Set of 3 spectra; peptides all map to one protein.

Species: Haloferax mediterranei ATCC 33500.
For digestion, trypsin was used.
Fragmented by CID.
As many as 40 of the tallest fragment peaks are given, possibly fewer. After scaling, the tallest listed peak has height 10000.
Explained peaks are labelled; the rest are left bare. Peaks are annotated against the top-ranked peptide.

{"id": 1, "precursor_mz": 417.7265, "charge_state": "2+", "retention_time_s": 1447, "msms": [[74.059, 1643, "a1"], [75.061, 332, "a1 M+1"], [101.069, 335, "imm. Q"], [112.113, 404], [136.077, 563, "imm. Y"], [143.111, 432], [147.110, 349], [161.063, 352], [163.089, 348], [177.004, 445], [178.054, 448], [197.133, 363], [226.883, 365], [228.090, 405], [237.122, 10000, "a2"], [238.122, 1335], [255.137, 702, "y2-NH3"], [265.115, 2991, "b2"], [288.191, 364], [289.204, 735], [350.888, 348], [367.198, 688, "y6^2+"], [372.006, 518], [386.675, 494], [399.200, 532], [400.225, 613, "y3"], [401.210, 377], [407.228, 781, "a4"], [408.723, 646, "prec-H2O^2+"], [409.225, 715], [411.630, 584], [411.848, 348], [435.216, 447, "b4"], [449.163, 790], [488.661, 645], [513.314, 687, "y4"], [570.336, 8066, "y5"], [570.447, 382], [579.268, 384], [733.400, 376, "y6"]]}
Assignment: TYGIQPR (90%)

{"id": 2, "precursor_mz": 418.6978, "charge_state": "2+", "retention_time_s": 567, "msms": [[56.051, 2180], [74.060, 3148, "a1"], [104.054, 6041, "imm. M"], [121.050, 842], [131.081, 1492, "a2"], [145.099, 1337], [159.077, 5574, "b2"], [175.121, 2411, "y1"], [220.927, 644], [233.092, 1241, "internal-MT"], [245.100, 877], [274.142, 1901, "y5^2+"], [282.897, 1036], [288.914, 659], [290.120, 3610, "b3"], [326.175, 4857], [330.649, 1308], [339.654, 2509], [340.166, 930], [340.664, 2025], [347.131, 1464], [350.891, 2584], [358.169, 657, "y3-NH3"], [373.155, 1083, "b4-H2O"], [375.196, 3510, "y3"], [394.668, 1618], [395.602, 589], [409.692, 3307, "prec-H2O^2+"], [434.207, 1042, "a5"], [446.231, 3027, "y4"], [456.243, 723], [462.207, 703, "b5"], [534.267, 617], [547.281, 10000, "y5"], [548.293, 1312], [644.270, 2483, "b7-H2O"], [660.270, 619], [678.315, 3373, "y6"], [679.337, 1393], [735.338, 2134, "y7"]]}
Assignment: TGMTAAER (99%)

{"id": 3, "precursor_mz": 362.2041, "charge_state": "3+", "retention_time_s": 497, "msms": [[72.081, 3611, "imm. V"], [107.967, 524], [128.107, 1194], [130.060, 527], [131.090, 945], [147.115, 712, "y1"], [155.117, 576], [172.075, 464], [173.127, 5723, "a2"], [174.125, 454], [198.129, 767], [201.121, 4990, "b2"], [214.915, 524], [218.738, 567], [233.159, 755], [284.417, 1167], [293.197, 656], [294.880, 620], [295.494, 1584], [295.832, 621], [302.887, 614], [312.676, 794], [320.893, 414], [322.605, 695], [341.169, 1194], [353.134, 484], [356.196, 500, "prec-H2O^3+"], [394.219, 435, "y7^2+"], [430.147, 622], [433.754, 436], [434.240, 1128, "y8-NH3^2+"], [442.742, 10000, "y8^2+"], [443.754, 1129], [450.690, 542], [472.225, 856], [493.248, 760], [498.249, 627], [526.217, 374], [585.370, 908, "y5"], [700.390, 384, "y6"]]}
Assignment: VTPSDNKPVK (90%)

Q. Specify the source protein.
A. dolichyl-phosphooligosaccharide-protein glycotransferase (stt3, I3R4Y8).

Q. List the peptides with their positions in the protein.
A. TGMTAAER (393-400), VTPSDNKPVK (794-803), TYGIQPR (866-872).

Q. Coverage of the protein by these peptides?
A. Coverage 2% (25/1047 residues).